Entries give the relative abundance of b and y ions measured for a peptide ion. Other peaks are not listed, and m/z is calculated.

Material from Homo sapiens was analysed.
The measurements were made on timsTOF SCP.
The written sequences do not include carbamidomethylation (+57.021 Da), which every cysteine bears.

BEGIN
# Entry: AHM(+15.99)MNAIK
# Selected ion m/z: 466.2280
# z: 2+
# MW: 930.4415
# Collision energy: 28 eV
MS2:
• {331.234, 542} "y3"
• {356.139, 313} "b3"
• {445.277, 898} "y4"
• {576.317, 1000} "y5"
• {601.222, 644} "b5"
• {672.259, 695} "b6"
• {723.353, 619} "y6"
• {785.343, 627} "b7"
• {860.412, 788} "y7"
END

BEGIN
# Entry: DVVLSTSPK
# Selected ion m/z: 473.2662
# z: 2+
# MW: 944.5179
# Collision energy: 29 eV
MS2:
• {215.103, 911} "b2"
• {244.166, 80} "y2"
• {314.171, 938} "b3"
• {331.198, 857} "y3"
• {427.255, 438} "b4"
• {432.245, 919} "y4"
• {519.277, 679} "y5"
• {632.361, 1000} "y6"
• {731.430, 831} "y7"
END

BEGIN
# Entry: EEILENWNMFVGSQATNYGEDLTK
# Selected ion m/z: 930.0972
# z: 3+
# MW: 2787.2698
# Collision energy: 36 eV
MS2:
• {248.160, 208} "y2"
• {259.092, 517} "b2"
• {361.245, 365} "y3"
• {372.177, 450} "b3"
• {470.225, 564} "y8++"
• {476.271, 441} "y4"
• {485.261, 910} "b4"
• {520.748, 806} "y9++"
• {556.267, 678} "y10++"
• {605.314, 365} "y5"
• {614.303, 517} "b5"
• {620.296, 526} "y11++"
• {662.336, 483} "y6"
• {663.812, 384} "y12++"
• {692.323, 436} "y13++"
• {728.346, 336} "b6"
• {741.857, 1000} "y14++"
• {815.391, 412} "y15++"
• {825.399, 407} "y7"
• {880.912, 683} "y16++"
• {914.425, 289} "b7"
• {937.933, 507} "y17++"
• {939.442, 375} "y8"
• {1028.468, 199} "b8"
• {1030.973, 327} "y18++"
• {1040.490, 427} "y9"
• {1087.994, 417} "y19++"
• {1111.527, 332} "y10"
• {1152.516, 460} "y20++"
• {1159.509, 365} "b9"
• {1209.057, 370} "y21++"
• {1239.585, 355} "y11"
• {1306.577, 355} "b10"
• {1383.639, 498} "y13"
• {1405.646, 242} "b11"
• {1462.667, 118} "b12"
• {1549.699, 43} "b13"
END

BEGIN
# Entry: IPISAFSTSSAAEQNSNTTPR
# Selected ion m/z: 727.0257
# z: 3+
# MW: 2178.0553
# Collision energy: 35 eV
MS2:
• {272.172, 766} "y2"
• {373.219, 907} "y3"
• {459.225, 832} "y8++"
• {474.267, 1000} "y4"
• {588.310, 870} "y5"
• {629.366, 692} "b6"
• {675.342, 972} "y6"
• {716.398, 766} "b7"
• {789.385, 477} "y7"
• {817.445, 505} "b8"
• {917.444, 692} "y8"
• {1046.486, 776} "y9"
• {1062.547, 355} "b11"
• {1117.523, 458} "y10"
• {1133.584, 308} "b12"
• {1275.592, 495} "y12"
END

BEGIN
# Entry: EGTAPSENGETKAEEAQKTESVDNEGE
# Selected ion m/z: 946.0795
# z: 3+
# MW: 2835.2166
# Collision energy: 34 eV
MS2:
• {288.119, 863} "b3"
• {359.156, 880} "b4"
• {448.167, 487} "y4"
• {543.241, 487} "b6"
• {563.194, 761} "y5"
• {662.263, 658} "y6"
• {749.295, 778} "y7"
• {865.379, 1000} "b17++"
• {1073.438, 470} "b11"
• {1107.480, 376} "y10"
• {1195.036, 744} "b23++"
• {1239.541, 744} "y23++"
END

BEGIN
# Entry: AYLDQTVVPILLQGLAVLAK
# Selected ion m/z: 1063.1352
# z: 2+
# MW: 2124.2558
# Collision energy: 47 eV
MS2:
• {218.150, 647} "y2"
• {235.108, 963} "b2"
• {331.234, 816} "y3"
• {348.192, 522} "b3"
• {430.302, 544} "y4"
• {463.219, 743} "b4"
• {501.340, 831} "y5"
• {591.277, 581} "b5"
• {614.424, 551} "y6"
• {671.445, 1000} "y7"
• {692.325, 522} "b6"
• {791.393, 787} "b7"
• {890.462, 397} "b8"
• {912.588, 507} "y9"
• {1025.672, 757} "y10"
• {1100.599, 346} "b10"
• {1235.809, 654} "y12"
• {1334.877, 500} "y13"
END

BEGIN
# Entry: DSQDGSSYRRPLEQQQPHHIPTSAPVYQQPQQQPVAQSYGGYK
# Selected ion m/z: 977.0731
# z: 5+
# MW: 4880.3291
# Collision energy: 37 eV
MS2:
• {310.176, 546} "y2"
• {424.219, 233} "y4"
• {535.269, 675} "y10++"
• {587.282, 429} "y5"
• {599.299, 595} "y11++"
• {663.328, 687} "y12++"
• {674.314, 331} "y6"
• {775.884, 1000} "y14++"
• {802.373, 497} "y7"
• {873.410, 570} "y8"
• {874.403, 497} "b15++"
• {903.942, 454} "y16++"
• {938.433, 491} "b16++"
• {972.479, 288} "y9"
• {1055.489, 613} "b18++"
• {1069.531, 251} "y10"
• {1124.018, 638} "b19++"
• {1550.760, 160} "y14"
END

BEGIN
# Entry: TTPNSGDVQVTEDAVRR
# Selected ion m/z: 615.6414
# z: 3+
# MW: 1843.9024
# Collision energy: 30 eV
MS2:
• {423.725, 148} "y7++"
• {473.259, 215} "y8++"
• {501.326, 189} "y4"
• {537.289, 165} "y9++"
• {586.823, 245} "y10++"
• {616.353, 127} "y5"
• {644.336, 172} "y11++"
• {672.847, 233} "y12++"
• {673.279, 144} "b7"
• {716.363, 686} "y13++"
• {773.384, 142} "y14++"
• {821.911, 1000} "y15++"
• {846.443, 56} "y7"
• {872.435, 215} "y16++"
• {1172.638, 115} "y10"
END

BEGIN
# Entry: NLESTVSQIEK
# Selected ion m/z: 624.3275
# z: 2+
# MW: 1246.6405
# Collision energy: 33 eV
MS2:
• {228.134, 719} "b2"
• {276.155, 573} "y2"
• {357.177, 781} "b3"
• {389.239, 417} "y3"
• {517.298, 615} "y4"
• {604.330, 1000} "y5"
• {703.398, 771} "y6"
• {731.357, 698} "b7"
• {804.446, 615} "y7"
• {891.478, 969} "y8"
• {1020.521, 656} "y9"
END

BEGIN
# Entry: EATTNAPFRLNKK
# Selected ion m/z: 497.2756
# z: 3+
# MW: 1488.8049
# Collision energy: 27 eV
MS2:
• {275.208, 220} "y2"
• {389.251, 439} "y3"
• {403.256, 476} "y6++"
• {451.782, 1000} "y7++"
• {487.301, 439} "y8++"
• {544.322, 564} "y9++"
• {594.846, 355} "y10++"
• {645.370, 359} "y11++"
• {658.436, 337} "y5"
• {672.357, 377} "b12++"
• {680.888, 355} "y12++"
• {685.315, 157} "b7"
• {902.557, 344} "y7"
• {973.594, 242} "y8"
END

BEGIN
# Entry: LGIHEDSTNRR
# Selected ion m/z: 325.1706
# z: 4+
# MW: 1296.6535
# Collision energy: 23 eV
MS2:
• {317.175, 242} "y5++"
• {331.220, 303} "y2"
• {439.210, 651} "y7++"
• {507.739, 1000} "y8++"
• {546.311, 356} "y4"
• {748.370, 364} "y6"
END

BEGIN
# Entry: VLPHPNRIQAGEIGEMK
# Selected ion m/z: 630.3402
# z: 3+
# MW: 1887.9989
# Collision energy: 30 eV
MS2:
• {278.153, 251} "y2"
• {310.213, 421} "b3"
• {447.271, 81} "b4"
• {464.217, 417} "y4"
• {563.828, 356} "b10++"
• {577.301, 324} "y5"
• {656.860, 360} "b12++"
• {721.875, 1000} "y13++"
• {790.404, 255} "y14++"
• {806.434, 279} "b15++"
• {834.403, 97} "y8"
• {838.930, 858} "y15++"
• {871.954, 316} "b16++"
END